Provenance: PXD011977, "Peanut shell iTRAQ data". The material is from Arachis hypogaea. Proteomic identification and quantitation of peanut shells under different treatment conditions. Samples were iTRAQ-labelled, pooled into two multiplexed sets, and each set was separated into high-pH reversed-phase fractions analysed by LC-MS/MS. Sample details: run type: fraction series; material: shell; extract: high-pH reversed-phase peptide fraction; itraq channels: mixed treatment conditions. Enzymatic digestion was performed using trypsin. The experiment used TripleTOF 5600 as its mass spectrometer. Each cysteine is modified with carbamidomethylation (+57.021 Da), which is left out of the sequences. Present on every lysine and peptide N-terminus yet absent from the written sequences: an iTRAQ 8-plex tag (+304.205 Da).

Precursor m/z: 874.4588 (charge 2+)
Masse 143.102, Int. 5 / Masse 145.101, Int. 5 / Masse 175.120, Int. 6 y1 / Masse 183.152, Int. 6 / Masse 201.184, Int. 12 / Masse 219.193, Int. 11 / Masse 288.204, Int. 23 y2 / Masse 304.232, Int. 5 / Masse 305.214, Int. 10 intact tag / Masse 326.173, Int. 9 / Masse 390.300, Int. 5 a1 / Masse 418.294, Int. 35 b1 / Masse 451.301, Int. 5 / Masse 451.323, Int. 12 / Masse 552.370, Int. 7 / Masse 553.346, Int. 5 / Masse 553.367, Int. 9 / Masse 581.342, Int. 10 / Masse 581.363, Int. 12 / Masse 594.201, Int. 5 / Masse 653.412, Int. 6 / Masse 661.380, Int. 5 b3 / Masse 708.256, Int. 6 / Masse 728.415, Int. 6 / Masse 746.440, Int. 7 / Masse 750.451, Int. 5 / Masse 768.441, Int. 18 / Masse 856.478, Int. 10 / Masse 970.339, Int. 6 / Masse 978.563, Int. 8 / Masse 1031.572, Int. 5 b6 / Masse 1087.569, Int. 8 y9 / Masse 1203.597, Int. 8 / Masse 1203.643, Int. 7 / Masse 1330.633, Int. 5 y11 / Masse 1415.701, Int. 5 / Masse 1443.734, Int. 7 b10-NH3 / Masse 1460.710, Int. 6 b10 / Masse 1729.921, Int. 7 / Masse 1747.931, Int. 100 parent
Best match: INELEQSINDLR
Probability: 90%
Other possibilities: none found
Calculated mass: 1746.9419 Da
Error: -22.2 ppm
From protein: Heat shock factor-binding protein (Ahy_A06g027029, A0A445CME2)
Taxon: Arachis hypogaea
Residues whose order the peaks leave open: N2-E3, L4-Q6, S7-D10